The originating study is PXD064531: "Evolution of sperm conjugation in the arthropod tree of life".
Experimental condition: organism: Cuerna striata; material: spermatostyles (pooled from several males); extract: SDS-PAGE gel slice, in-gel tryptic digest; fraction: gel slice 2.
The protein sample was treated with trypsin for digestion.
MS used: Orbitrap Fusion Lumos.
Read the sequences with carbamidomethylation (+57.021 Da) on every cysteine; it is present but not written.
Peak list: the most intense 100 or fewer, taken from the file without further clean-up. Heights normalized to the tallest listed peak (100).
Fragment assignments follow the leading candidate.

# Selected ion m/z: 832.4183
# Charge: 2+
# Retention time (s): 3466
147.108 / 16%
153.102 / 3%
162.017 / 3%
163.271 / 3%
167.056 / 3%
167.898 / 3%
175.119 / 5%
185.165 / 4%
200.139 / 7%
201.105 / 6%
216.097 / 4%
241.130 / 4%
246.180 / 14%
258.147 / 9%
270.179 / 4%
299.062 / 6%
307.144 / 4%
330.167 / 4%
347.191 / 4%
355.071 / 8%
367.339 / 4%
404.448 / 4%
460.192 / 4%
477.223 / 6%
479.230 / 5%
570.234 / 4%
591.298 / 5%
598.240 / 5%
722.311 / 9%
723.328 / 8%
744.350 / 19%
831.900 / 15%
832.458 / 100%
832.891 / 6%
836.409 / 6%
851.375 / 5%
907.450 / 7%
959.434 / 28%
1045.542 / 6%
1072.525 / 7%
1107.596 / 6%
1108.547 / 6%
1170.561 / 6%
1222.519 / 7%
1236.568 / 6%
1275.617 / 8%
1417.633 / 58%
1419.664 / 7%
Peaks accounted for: y(3) +AEK = 347.191; y(6) +NDF = 723.328; y(7) +L = 836.409; y(8) +A = 907.450; y(11) +NNT = 1236.568; b(2) +AK = 200.139; b(11) = 1170.561; y(2)-H2O = 258.147; y(3)-NH3 = 330.167
Suggested sequence: AKLDNNTALNDFAEK (confidence 0.99)
Modifications: none | Formula: C71H114N20O26 | Theoretical neutral mass: 1662.8213 Da | Share of listed intensity explained: 12% | Protein: Isocitrate dehydrogenase [NADP] (g.34857, A0A1B6GLY1) | Observed mass: 1662.822 Da | Order not shown by the fragments: A1-K2, L3-D4, N5-T7, N10-D11, A13-K15